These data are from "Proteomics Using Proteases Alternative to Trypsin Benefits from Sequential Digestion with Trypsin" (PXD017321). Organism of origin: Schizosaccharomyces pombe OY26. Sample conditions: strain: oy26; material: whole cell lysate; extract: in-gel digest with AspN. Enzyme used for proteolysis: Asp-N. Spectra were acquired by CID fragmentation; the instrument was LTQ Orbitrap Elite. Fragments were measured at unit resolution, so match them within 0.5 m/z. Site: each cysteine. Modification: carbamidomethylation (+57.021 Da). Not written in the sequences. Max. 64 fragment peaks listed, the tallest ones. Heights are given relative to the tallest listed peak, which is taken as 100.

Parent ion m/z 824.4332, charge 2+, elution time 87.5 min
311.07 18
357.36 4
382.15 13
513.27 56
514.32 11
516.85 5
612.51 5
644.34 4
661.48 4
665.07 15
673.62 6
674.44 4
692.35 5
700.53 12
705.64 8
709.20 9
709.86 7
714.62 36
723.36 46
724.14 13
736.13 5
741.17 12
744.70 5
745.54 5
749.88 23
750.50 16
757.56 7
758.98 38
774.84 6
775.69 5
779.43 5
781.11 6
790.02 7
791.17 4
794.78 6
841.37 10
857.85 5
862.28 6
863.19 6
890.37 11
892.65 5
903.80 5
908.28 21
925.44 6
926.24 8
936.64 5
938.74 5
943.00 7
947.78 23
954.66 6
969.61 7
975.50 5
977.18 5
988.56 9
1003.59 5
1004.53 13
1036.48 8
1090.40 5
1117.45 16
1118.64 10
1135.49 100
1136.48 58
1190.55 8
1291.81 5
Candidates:
* DQLTGEYKTVPNVAI	99%
Mods: none
Calculated monoisotopic mass: 1646.8516 Da
Intensity explained: 46%
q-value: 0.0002
Organism: Schizosaccharomyces pombe
Residues the ladder does not order: D1-T4, G5-E6, K8-T9, P11-V13
Annotation:
m/z 1135.49: b10
m/z 1136.48: b10 M+1
m/z 513.27: y5
m/z 723.36: b13^2+
m/z 758.98: b14^2+
m/z 1117.45: b10-H2O
m/z 1004.53: y9
m/z 514.32: y5 M+1
m/z 1118.64: b10-H2O M+1
m/z 841.37: y8
m/z 1190.55: y11
m/z 1036.48: b9
m/z 644.34: b6